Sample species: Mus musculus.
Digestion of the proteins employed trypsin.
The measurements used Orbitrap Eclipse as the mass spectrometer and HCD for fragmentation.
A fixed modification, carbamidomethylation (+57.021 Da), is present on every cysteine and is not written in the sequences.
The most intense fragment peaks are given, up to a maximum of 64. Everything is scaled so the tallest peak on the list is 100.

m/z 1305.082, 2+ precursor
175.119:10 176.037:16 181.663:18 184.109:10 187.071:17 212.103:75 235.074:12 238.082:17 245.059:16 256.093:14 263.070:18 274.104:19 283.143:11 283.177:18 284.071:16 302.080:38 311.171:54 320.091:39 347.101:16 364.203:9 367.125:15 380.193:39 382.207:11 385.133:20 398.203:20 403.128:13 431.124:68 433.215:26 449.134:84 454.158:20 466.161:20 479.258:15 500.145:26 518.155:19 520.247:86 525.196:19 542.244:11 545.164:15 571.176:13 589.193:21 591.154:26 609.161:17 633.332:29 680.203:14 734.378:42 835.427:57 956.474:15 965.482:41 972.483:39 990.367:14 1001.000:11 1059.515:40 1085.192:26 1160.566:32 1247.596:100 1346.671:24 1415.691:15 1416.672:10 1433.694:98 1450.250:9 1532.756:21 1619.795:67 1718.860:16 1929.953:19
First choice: (+27.99)-M(+15.99)SGECAPNVSVSVSTSHTTISGGGSR - high
Formula: C102H169N33O43S2 | Theoretical neutral mass: 2608.1493 Da | Explained intensity: 80% | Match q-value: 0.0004 | From protein: Keratin, type II cytoskeletal 1 (KRT1, P04264) | Protein positions: 493-518 | Species: Homo sapiens | Residues the ladder does not order: P7-N8, G22-S25
Marked peaks:
- 175.119: y1
- 176.037: b1
- 184.109: int PN-28
- 187.071: int GE
- 212.103: int PN
- 235.074: a2
- 245.059: b2-18
- 256.093: b3-64
- 263.070: b2
- 274.104: int SGE
- 302.080: b3-18
- 311.171: int PNV
- 320.091: b3
- 347.101: int GEC
- 382.207: int APNV
- 385.133: b4-64
- 398.203: int PNVS
- 431.124: b4-18
- 433.215: y5
- 449.134: b4
- 520.247: y6
- 545.164: b5-64
- 591.154: b5-18
- 609.161: b5
- 633.332: y7
- 680.203: b6
- 734.378: y8
- 835.427: y9
- 956.474: y20-18^2
- 965.482: y20^2
- 972.483: y10
- 990.367: b9
- 1001.000: y21^2
- 1059.515: y11
- 1160.566: y12
- 1247.596: y13
- 1346.671: y14
- 1415.691: y15-18
- 1416.672: y15-17
- 1433.694: y15
- 1532.756: y16
- 1619.795: y17
- 1718.860: y18
- 1929.953: y20